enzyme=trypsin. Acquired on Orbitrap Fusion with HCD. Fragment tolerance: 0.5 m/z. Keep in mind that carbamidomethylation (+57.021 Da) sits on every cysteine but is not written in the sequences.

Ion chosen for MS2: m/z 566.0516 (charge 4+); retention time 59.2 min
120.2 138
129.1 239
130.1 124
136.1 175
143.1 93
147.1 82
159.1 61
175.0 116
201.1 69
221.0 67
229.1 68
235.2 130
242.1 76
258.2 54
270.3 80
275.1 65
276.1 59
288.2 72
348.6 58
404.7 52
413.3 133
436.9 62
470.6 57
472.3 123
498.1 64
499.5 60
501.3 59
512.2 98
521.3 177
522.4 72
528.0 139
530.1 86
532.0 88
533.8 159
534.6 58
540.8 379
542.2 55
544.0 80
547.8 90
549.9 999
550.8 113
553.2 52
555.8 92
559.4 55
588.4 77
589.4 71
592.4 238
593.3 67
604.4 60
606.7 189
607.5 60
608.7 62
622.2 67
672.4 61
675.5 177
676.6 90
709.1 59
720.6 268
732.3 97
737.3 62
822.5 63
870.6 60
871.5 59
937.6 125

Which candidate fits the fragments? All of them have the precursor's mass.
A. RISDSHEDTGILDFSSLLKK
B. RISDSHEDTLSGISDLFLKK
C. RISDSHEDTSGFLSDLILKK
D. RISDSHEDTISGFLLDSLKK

Option A, RISDSHEDTGILDFSSLLKK. Match counts for b and y ions: 22 for A, 14 for B, 17 for C and 16 for D.

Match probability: 99%
Ions assigned:
120.2  Imm-F
129.1  a1 or y1-H2O
147.1  y1
270.3  b2
275.1  y2
413.3  b7++
472.3  b4
521.3  b9++
540.8  b10-H2O++
542.2  b5-NH3
549.9  b10++
559.4  b5
588.4  y5
606.7  b11++
675.5  y6
676.6  y6 iso1
720.6  b13++
822.5  y7
937.6  y8 or b17++